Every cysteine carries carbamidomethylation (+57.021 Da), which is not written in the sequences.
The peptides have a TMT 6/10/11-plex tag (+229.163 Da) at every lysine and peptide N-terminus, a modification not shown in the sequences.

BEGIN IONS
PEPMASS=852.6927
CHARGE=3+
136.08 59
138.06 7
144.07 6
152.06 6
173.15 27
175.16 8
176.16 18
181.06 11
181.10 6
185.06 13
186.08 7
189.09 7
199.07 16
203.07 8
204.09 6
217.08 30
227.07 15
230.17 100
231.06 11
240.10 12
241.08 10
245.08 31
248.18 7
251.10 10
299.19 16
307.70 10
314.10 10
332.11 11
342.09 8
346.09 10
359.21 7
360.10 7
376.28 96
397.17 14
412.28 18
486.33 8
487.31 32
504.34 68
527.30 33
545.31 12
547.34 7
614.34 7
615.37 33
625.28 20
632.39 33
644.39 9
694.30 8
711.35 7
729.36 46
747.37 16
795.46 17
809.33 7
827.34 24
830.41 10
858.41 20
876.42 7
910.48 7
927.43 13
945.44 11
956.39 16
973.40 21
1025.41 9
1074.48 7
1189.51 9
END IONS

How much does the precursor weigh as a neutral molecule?
2555.056 Da, which is the difference m/z − 1.00728 multiplied by 3.

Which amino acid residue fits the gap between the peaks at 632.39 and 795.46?
The gap is 163.07, which matches tyrosine (Y), residue mass 163.06.

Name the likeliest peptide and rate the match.
S[Phospho]LDSDESEDEDDDYQQK
Confidence in the match: 99%

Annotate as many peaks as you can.
136.08  imm(Y)
185.06  int. DS-H2O
189.09  int. ES-CO
199.07  int. ES-H2O
203.07  int. DS
217.08  int. ES
227.07  int. DE-H2O
230.17  whole tag
231.06  int. DD
245.08  int. DE
314.10  int. SDE-H2O
332.11  int. SDE
342.09  int. DED-H2O
346.09  int. DDD
360.10  int. DED
376.28  y1
397.17  b1
412.28  b2-H3PO4
486.33  y2-H2O
487.31  y2-NH3
504.34  y2
527.30  b3-H3PO4
614.34  b4-H3PO4
615.37  y3-NH3
625.28  b3
632.39  y3
694.30  b4-H2O
729.36  b5-H3PO4
795.46  y4
809.33  b5-H2O
827.34  b5
858.41  b6-H3PO4
910.48  y5
945.44  b7-H3PO4
956.39  b6
1025.41  b7-H2O
1074.48  b8-H3PO4
1189.51  b9-H3PO4

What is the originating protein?
28 kDa heat- and acid-stable phosphoprotein (Pdap1, Q3UHX2), residues 57 to 73.

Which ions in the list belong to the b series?
b1, b3, b5 and b6.

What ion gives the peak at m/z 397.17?
At m/z 397.17: b1, corresponding to the first residue (S), charge 1+.

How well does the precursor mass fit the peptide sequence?
A theoretical m/z of 852.6899 puts the error at +3.3 ppm.